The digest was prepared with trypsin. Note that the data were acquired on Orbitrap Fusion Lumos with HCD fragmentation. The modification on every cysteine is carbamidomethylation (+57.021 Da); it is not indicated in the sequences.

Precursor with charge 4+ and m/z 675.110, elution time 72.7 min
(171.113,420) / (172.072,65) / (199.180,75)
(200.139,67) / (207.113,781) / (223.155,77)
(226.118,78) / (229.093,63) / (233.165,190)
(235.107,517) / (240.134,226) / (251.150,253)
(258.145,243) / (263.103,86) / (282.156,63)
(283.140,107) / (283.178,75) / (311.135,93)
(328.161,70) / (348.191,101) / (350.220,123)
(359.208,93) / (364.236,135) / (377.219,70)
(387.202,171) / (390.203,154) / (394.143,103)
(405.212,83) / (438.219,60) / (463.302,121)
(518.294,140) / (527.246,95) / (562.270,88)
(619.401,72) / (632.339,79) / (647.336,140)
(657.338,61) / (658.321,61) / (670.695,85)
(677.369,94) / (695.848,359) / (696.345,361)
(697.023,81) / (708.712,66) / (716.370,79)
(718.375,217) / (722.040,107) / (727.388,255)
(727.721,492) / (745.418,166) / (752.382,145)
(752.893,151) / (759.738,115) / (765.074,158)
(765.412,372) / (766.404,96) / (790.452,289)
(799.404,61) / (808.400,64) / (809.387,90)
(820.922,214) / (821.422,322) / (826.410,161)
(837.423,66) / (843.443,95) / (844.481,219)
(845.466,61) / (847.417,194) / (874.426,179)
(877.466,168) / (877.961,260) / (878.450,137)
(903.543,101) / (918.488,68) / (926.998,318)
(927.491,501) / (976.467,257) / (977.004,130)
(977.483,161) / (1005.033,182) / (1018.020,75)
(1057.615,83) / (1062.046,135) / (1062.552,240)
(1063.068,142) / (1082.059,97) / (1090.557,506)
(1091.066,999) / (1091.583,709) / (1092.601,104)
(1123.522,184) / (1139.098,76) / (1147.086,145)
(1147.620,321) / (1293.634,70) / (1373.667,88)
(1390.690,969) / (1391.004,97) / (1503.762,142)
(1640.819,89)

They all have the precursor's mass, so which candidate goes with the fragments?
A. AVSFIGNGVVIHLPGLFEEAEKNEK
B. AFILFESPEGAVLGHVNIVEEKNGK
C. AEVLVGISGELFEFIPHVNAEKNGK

Candidate A: AVSFIGNGVVIHLPGLFEEAEKNEK.

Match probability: 99%
Fragment ions: 390.203: y3, 647.336: y5, 718.375: y6, 240.134: y6^3, 847.417: y7, 283.140: y7^3, 976.467: y8, 1123.522: y9, 562.270: y9^2, 1293.634: y11, 1390.690: y12, 695.848: y12^2, 1503.762: y13, 752.382: y13^2, 1640.819: y14, 820.922: y14^2, 877.466: y15^2, 926.998: y16^2, 1005.033: y18^2, 1062.046: y19^2, 727.388: y20^3, 765.074: y21^3, 171.113: b2, 258.145: b3, 405.212: b4, 518.294: b5, 845.466: b9, 1057.615: b11, 1090.557: b21^2, 1373.667: y12-NH3, 918.488: y16-NH3^2, 387.202: b4-H2O, 927.491: b10-NH3, 1082.059: b21-NH3^2, 377.219: a4, 229.093: internal-GNG, 328.161: internal-GNGV, 348.191: internal-SFI, 350.220: internal-VIH, 364.236: internal-IHL, 463.302: internal-VIHL, 696.345: y12^2 isotope, 727.721: y20^3 isotope, 765.412: y21^3 isotope, 821.422: y14^2 isotope, 877.961: y15^2 isotope, 1062.552: y19^2 isotope, 1091.066: b21^2 isotope